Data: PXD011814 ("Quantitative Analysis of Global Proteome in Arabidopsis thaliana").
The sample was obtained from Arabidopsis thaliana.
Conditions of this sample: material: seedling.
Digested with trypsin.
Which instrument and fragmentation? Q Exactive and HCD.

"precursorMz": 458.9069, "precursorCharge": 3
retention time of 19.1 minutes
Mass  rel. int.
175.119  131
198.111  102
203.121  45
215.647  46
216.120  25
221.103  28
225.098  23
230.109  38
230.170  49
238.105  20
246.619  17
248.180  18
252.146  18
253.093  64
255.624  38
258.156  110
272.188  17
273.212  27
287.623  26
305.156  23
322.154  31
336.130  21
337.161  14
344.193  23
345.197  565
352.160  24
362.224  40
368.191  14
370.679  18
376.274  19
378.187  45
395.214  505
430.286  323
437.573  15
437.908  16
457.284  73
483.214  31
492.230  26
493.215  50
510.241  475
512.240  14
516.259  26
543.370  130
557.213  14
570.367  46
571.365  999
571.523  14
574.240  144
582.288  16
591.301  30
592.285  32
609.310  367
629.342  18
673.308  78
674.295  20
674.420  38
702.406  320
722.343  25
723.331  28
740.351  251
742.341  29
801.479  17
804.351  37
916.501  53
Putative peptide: [+229.1629]-DIIMVDHM[+15.9949]R [very high, 99%]
Modified residues: a TMT 6/10/11-plex tag on the N-terminus and oxidation on M8 | Theoretical neutral mass: 1373.6998 Da | Bond coverage: 7 of 8 | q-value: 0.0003 | Precursor neutral mass: 1373.699 Da
Marked peaks:
y1 175.119
y2 322.154
y3++ 230.109
y4 574.240
y4++ 287.623
y5 673.308
y5++ 337.161
y6 804.351
b1 345.197
b3 571.365
b4 702.406
b5 801.479
b6 916.501
y2-CH4SO 258.156
y3-CH4SO 395.214
y3-CH4SO++ 198.111
y4-CH4SO 510.241
y4-NH3 557.213
y4-CH4SO++ 255.624
y5-CH4SO 609.310
y5-CH4SO++ 305.156
y6-CH4SO 740.351
a2 430.286
a3 543.370
precursor-CH4SO+++ 437.573
int(DH-CO) 225.098
int(DH) 253.093
int(VDH) 352.160
int(IIMV) 457.284
cleaved tag 230.170
precursor-CH4SO+++ isotope 437.908